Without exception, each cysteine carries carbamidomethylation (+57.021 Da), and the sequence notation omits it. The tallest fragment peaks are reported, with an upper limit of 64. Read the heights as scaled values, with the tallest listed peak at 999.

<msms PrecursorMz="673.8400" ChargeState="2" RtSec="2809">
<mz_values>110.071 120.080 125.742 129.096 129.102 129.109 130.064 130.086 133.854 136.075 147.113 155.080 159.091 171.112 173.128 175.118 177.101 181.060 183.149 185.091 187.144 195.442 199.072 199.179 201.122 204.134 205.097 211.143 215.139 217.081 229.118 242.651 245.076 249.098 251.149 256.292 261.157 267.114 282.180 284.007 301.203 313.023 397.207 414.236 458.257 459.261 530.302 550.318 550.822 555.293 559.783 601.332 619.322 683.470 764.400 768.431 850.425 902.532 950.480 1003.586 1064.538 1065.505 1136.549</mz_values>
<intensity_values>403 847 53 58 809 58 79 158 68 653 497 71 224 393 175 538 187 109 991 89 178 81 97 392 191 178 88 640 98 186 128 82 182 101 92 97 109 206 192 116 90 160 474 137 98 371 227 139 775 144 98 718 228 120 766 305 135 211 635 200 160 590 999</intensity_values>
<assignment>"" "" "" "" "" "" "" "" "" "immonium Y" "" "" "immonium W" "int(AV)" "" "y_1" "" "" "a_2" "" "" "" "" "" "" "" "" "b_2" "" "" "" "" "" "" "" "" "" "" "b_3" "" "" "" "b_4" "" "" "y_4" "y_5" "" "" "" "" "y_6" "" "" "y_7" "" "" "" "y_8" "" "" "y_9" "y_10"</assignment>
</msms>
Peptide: PLADWYAAVQGR [90%]
Modifications: none; Precursor error: -9.2 ppm; Matched intensity: 48%; From protein: Lactosylceramide 4-alpha-galactosyltransferase (A4GALT, Q9NPC4); Position in protein: 154-165; Observed mass: 1345.665 Da

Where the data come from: organism=Homo sapiens. Fragmentation used: HCD.